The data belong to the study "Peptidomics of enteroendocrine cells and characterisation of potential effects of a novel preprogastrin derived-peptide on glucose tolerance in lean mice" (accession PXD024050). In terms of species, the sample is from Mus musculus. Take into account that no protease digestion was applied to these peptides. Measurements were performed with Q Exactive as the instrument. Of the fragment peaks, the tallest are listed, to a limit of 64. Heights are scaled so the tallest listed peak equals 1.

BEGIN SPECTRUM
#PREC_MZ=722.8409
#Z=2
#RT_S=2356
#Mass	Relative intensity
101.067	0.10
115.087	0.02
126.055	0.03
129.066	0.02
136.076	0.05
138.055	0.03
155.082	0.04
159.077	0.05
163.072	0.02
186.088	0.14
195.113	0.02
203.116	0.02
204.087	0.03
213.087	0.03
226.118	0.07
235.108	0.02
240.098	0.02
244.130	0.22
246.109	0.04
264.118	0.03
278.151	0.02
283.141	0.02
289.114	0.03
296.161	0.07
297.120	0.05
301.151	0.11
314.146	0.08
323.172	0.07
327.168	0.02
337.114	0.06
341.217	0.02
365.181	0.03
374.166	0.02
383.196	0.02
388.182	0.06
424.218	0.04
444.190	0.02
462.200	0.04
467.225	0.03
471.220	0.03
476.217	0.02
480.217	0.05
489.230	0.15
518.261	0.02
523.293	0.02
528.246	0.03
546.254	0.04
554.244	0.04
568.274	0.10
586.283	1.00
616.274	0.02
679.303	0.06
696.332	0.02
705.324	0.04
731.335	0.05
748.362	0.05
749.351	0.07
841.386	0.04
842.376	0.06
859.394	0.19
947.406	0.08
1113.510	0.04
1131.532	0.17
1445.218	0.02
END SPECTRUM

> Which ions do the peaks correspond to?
{"163.07": "y2", "264.12": "y3", "489.23": "y5", "586.28": "y6", "749.35": "y7", "1131.53": "y11", "186.09": "b2", "314.15": "b3", "696.33": "b7", "859.39": "b8", "246.11": "y3-H2O", "374.17": "y4-H2O", "471.22": "y5-H2O", "568.27": "y6-H2O", "731.34": "y7-H2O", "297.12": "b3-NH3", "679.30": "b7-NH3", "841.39": "b8-H2O", "159.08": "TG internal", "195.11": "PP internal", "226.12": "QP internal", "278.15": "PPT-H2O internal", "296.16": "PPT internal", "323.17": "QPP internal", "327.17": "PQT internal", "424.22": "QPPT internal", "546.25": "PPTSY internal", "136.08": "imm. Y"}

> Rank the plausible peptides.
GQQPPTSYPPQTGS
Chance of being right: 99%